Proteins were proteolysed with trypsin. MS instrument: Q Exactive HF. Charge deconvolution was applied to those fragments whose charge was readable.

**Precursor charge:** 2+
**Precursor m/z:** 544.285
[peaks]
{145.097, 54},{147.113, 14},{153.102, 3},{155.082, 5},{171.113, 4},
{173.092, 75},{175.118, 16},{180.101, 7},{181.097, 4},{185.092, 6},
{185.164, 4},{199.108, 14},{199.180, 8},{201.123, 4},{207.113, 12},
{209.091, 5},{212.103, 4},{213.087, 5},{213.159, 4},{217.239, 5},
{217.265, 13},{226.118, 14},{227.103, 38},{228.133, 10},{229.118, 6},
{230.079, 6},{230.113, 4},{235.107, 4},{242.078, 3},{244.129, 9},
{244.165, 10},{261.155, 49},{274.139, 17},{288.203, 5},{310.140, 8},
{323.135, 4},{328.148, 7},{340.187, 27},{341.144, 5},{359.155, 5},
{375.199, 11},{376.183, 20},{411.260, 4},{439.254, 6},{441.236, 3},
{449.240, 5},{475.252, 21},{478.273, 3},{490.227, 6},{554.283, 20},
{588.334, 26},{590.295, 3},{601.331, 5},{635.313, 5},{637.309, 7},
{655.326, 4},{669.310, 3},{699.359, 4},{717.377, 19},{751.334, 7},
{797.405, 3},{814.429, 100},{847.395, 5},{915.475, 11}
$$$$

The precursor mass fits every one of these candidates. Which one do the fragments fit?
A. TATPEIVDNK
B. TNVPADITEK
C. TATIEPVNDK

A, which is TATPEIVDNK. b and y ions matched to peaks: 10 for A, 1 for B and 7 for C.

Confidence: 99%
Assigned peaks: 145.10 [a2+], 147.11 [y1+], 155.08 [b2-H2O+], 171.11 [int TP-CO], 173.09 [b2+], 181.10 [int TP-H2O], 185.16 [int IV-CO], 199.11 [int TP], 209.09 [int PE-H2O], 213.16 [int IV], 227.10 [int PE], 244.13 [y2-NH3+], 261.16 [y2+], 274.14 [b3+], 310.14 [int TPE-H2O], 328.15 [int TPE], 340.19 [int PEI], 359.16 [y3-NH3+], 376.18 [y3+], 439.25 [int PEIV], 441.24 [int TPEI], 449.24 [y8-H2O++], 475.25 [y4+], 554.28 [int PEIVD], 588.33 [y5+], 699.36 [y6-H2O+], 717.38 [y6+], 797.41 [y7-NH3+], 814.43 [y7+], 915.48 [y8+]